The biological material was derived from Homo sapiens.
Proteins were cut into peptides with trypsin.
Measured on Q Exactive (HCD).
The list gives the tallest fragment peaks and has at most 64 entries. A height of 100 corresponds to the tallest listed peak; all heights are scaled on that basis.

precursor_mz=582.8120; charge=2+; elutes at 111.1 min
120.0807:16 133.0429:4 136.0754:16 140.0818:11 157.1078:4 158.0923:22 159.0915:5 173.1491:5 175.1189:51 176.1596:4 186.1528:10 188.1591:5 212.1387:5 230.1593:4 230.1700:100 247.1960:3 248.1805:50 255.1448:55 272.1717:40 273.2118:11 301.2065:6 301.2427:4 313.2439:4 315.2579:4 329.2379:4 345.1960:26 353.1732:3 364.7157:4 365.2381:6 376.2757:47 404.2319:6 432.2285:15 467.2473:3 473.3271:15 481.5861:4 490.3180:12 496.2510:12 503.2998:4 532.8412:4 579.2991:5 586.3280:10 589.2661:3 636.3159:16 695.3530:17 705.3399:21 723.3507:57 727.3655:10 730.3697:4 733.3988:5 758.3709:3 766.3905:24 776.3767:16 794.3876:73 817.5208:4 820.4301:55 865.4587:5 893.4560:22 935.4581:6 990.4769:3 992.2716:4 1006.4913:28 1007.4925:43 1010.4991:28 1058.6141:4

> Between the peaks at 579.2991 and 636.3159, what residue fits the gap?
The step is 57.0168; glycine (G) has residue mass 57.0215 and matches it.

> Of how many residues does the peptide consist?
It contains 9 residues.

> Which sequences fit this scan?
[TMT6plex]-DSFGSAVPR 99%

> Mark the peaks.
120.0807 → F immonium
157.1078 → y1-H2O+
158.0923 → y1-NH3+
175.1189 → y1+
230.1700 → cleaved tag
255.1448 → y2-NH3+
272.1717 → y2+
345.1960 → b1+
404.2319 → a2+
432.2285 → b2+
579.2991 → b3+
586.3280 → y6+
636.3159 → b4+
695.3530 → a5+
705.3399 → b5-H2O+
723.3507 → b5+
733.3988 → y7+
766.3905 → a6+
776.3767 → b6-H2O+
794.3876 → b6+
820.4301 → y8+
865.4587 → a7+
893.4560 → b7+

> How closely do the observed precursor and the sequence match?
From the calculated m/z, 582.8142, an error of -3.7 ppm follows.